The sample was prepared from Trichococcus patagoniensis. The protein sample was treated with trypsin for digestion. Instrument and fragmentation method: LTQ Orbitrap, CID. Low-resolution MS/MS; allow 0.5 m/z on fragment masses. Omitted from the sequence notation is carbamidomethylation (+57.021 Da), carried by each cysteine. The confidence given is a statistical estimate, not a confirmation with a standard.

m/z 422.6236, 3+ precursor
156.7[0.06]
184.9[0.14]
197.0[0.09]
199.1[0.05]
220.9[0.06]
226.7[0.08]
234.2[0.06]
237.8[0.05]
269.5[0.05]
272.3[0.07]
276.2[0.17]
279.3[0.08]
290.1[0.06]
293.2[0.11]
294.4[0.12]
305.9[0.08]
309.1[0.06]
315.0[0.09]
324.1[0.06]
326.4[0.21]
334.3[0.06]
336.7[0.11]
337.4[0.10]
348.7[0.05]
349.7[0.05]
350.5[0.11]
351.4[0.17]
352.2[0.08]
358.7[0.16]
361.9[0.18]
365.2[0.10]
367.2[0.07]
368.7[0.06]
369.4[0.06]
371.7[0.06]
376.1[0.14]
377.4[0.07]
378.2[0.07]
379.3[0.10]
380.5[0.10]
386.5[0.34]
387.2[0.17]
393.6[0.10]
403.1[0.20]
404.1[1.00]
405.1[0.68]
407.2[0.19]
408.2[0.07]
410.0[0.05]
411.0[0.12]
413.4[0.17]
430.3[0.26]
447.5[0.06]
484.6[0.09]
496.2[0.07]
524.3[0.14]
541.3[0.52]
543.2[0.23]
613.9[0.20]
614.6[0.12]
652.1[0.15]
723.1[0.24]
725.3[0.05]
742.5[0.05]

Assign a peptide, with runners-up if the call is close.
1. ALLLLQAIGLIK: 0.99

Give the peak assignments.
b2 at 184.9 | b6²⁺ at 326.4 | y7²⁺ at 371.7 | b4 at 411.0 | y4 at 430.3 | y9²⁺ at 484.6 | b5 at 524.3 | y10²⁺ at 541.3 | y5 at 543.2 | b7 at 723.1

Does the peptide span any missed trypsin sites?
No site was missed.

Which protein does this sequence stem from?
Lipoprotein (C8U37_11719, A0A2T5IF23), residues 153 to 164.